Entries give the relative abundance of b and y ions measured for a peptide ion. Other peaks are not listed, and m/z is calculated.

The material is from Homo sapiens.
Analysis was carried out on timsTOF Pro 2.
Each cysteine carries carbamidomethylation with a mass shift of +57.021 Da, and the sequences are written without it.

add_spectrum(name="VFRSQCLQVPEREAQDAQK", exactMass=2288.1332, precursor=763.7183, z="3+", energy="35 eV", mzs=np.array([309.672,389.687,446.229,473.241,586.289,660.331,699.852,850.930,891.451,914.960,945.475,972.473,1007.992,1019.509,1118.578,1171.570]), intensities=np.array([94,78,21,100,37,40,40,40,32,6,20,6,35,62,22,44]), ann=["b5^2+","b6^2+","b7^2+","y8^2+","y10^2+","y6","y12^2+","b14^2+","b7","b15^2+","y8","b16^2+","b17^2+","b8","b9","y10"])

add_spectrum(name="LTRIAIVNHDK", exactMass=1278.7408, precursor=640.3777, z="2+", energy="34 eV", mzs=np.array([262.140,399.199,513.242,555.361,612.310,668.445,767.514,796.431,881.557,909.515,1018.616,1133.643]), intensities=np.array([61,89,72,83,84,94,73,88,85,100,50,63]), ann=["y2","y3","y4","b5","y5","b6","b7","y7","b8","y8","b9","b10"])

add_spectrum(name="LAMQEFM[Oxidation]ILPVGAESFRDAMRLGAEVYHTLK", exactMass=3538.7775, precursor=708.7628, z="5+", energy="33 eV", mzs=np.array([361.245,573.270,661.367,720.339,802.417,867.374,889.478,980.458,997.517,1126.068,1224.129]), intensities=np.array([79,50,18,71,85,51,100,45,18,46,58]), ann=["y3","b5","y5","b6","y14^2+","b7","y7","b8","y17^2+","y20^2+","y22^2+"])

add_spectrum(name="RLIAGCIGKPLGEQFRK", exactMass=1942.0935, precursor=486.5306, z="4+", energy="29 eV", mzs=np.array([270.192,382.706,383.277,439.248,450.282,454.314,487.775,511.335,533.813,551.822,578.341,580.333,590.355,618.866,636.875,671.366,683.387,707.383,716.890,745.401,764.405,784.450,837.461,841.471,877.489,969.566,974.542,1159.658,1272.742]), intensities=np.array([20,32,45,30,13,35,100,74,33,32,21,41,24,40,16,49,34,21,23,32,52,16,16,20,20,16,74,20,13]), ann=["b2","y6^2+","b3","y7^2+","y3","b4","y8^2+","b5","b10^2+","y9^2+","y4","y10^2+","b11^2+","b12^2+","y11^2+","b6","b13^2+","y5","y12^2+","y13^2+","y6","b7","y15^2+","b8","y7","b9","y8","y10","y11"])

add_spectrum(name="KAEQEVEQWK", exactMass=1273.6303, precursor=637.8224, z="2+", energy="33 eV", mzs=np.array([685.352,689.362,814.394,942.453,946.463,1075.505,1128.532]), intensities=np.array([35,52,41,100,8,79,32]), ann=["b6","y5","b7","b8","y7","y8","b9"])

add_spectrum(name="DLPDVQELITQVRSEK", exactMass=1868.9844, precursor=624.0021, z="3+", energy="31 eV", mzs=np.array([229.118,363.187,480.777,601.841,618.357,665.870,715.404,746.416,754.409,772.918,821.444,847.463,862.447,960.547,1073.631,1202.674]), intensities=np.array([41,64,71,56,22,25,52,36,39,45,100,37,21,38,35,10]), ann=["b2","y3","y8^2+","y10^2+","y5","y11^2+","y12^2+","y6","b13^2+","y13^2+","y14^2+","y7","b15^2+","y8","y9","y10"])

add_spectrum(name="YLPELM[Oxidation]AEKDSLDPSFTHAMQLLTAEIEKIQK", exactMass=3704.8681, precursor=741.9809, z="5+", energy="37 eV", mzs=np.array([516.350,530.306,645.393,758.477,808.458,887.520,958.557,1059.604,1093.088,1150.601]), intensities=np.array([29,100,53,46,79,40,40,54,69,79]), ann=["y4","y9^2+","y5","y6","y14^2+","y7","y8","y9","y19^2+","y20^2+"])

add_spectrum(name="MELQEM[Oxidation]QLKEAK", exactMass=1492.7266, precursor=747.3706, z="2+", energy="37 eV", mzs=np.array([261.090,347.193,475.287,631.276,778.311,863.466,992.508,1120.567,1147.549,1233.651,1276.591,1347.628]), intensities=np.array([99,98,60,71,52,60,100,63,49,79,54,24]), ann=["b2","y3","y4","b5","b6","y7","y8","y9","b9","y10","b10","b11"])

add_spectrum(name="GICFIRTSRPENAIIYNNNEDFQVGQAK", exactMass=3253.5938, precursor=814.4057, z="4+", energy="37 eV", mzs=np.array([218.150,331.143,346.208,389.216,403.230,502.298,568.273,630.357,659.340,682.315,751.880,777.425,808.422,864.964,892.452,946.496,1003.517,1021.495,1060.539,1117.560,1135.538,1188.631,1239.595,1249.581,1313.129,1377.159,1526.687]), intensities=np.array([36,33,50,33,40,43,29,50,42,49,77,51,63,86,90,95,60,34,100,40,12,17,26,3,40,26,23]), ann=["y2","b3","y3","y7^2+","y4","y5","y10^2+","y6","b11^2+","y12^2+","b13^2+","y7","b14^2+","b15^2+","y8","b16^2+","b17^2+","y9","b18^2+","b19^2+","y10","b10","b21^2+","y11","b22^2+","b23^2+","y13"])

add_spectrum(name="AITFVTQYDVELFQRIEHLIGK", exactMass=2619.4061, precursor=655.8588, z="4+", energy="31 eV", mzs=np.array([430.302,532.313,567.361,620.862,677.404,741.925,791.459,848.973,924.483,930.504,963.012,994.534,1045.057,1094.592]), intensities=np.array([45,52,56,50,25,55,44,35,43,49,34,100,28,66]), ann=["y4","b5","y5","y10^2+","y11^2+","y12^2+","y13^2+","y14^2+","b8","y15^2+","b16^2+","y16^2+","y17^2+","y18^2+"])

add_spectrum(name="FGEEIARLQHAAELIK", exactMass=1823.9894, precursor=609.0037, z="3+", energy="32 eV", mzs=np.array([260.197,334.140,373.281,391.232,458.748,463.182,502.324,573.361,576.266,589.854,591.307,625.372,626.825,644.398,662.344,681.914,726.865,746.436,781.457,783.407,803.405,810.957,839.468,839.949,916.489,1022.599,1044.547]), intensities=np.array([100,72,43,49,60,35,50,61,46,89,36,36,44,54,53,94,53,77,39,31,33,81,83,42,19,32,32]), ann=["y2","b3","y3","y7^2+","b8^2+","b4","y4","y5","b5","y10^2+","b10^2+","y11^2+","b11^2+","y6","b12^2+","y12^2+","b13^2+","y13^2+","y7","b14^2+","b7","y14^2+","y15^2+","b15^2+","b8","y9","b9"])

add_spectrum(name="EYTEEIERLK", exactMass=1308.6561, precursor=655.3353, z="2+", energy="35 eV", mzs=np.array([293.113,416.298,545.341,652.246,658.425,787.467,916.510,1017.557,1050.474,1163.558]), intensities=np.array([59,67,100,26,94,77,65,70,62,62]), ann=["b2","y3","y4","b5","y5","y6","y7","y8","b8","b9"])

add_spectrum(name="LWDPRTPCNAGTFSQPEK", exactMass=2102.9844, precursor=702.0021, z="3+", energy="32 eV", mzs=np.array([276.155,300.171,368.187,373.208,385.203,415.198,447.222,482.740,501.267,512.250,513.745,539.762,570.766,588.299,606.285,634.796,668.304,668.352,685.320,718.827,735.367,758.854,769.399,796.878,802.370,836.415,845.404,866.399,893.436,902.918,964.473,979.447,995.957,1026.483,1078.516,1140.526,1211.563,1238.547,1268.584,1335.600,1369.632]), intensities=np.array([10,26,10,20,8,16,14,10,11,7,11,10,15,12,23,18,15,4,21,11,19,19,9,9,8,18,100,9,38,66,18,12,15,5,11,10,2,17,6,10,5]), ann=["y2","b2","y6^2+","y3","b6^2+","b3","y8^2+","y9^2+","y4","b4","b8^2+","y10^2+","b9^2+","y5","b10^2+","b11^2+","y12^2+","b5","b12^2+","y13^2+","y6","b13^2+","b6","y14^2+","b14^2+","y7","y15^2+","b15^2+","y8","y16^2+","y9","b17^2+","y17^2+","b8","y10","b9","b10","y11","b11","y12","b12"])

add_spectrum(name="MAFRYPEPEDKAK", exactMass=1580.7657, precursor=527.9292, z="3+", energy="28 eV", mzs=np.array([344.187,346.245,383.689,448.210,457.235,461.272,506.254,590.314,616.817,669.318,687.367,690.351,725.870,766.370,816.410,895.413,913.463,992.466,1121.508,1236.535]), intensities=np.array([35,34,35,28,36,44,48,90,40,95,67,85,100,30,57,37,22,26,30,19]), ann=["y6^2+","y3","b6^2+","b7^2+","y8^2+","y4","b4","y5","y10^2+","b5","y6","y11^2+","y12^2+","b6","y7","b7","y8","b8","b9","b10"])